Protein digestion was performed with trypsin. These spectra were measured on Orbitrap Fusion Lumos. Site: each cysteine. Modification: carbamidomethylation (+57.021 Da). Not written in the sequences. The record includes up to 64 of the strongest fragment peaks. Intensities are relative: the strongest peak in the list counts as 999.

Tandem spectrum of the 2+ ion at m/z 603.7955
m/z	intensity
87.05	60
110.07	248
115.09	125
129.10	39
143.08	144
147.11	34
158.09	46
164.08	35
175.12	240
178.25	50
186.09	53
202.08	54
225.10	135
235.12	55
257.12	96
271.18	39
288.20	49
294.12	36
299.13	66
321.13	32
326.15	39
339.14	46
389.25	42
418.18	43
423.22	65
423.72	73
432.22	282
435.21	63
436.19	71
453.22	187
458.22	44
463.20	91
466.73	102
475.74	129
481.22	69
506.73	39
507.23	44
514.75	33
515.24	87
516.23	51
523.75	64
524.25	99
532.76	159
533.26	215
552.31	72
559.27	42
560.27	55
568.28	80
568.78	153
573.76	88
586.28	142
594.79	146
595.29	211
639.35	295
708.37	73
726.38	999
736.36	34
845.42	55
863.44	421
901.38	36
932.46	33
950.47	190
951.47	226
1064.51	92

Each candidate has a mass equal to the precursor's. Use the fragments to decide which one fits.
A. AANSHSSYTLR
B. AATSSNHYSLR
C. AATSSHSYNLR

A; AANSHSSYTLR.

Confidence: 99%
What each peak is: Imm-N at 87.05, Imm-H at 110.07, a2 at 115.09, b2 at 143.08, y1-NH3 at 158.09, y1 at 175.12, internal-AN at 186.09, internal-NS at 202.08, internal-SH at 225.10, b3 at 257.12, y2-NH3 at 271.18, y2 at 288.20, internal-NSH-H2O at 321.13, b4-H2O at 326.15, internal-NSH at 339.14, y3 at 389.25, y7-H2O^2 at 423.22, y7^2 at 432.22, a5 at 453.22, b5-H2O at 463.20, y8-H2O^2 at 466.73, y8^2 at 475.74, b5 at 481.22, y9-H2O^2 at 523.75, y9-NH3^2 at 524.25, y9^2 at 532.76, y4 at 552.31, y10-H2O^2 at 559.27, y10^2 at 568.28, precursor-H2O^2 at 594.79, precursor-H2O^2 13C at 595.29, y5 at 639.35, y6-H2O at 708.37, y6 at 726.38, y7-H2O at 845.42, y7 at 863.44, b9-H2O at 901.38, y8-H2O at 932.46, y8 at 950.47, y8 13C at 951.47, y9 at 1064.51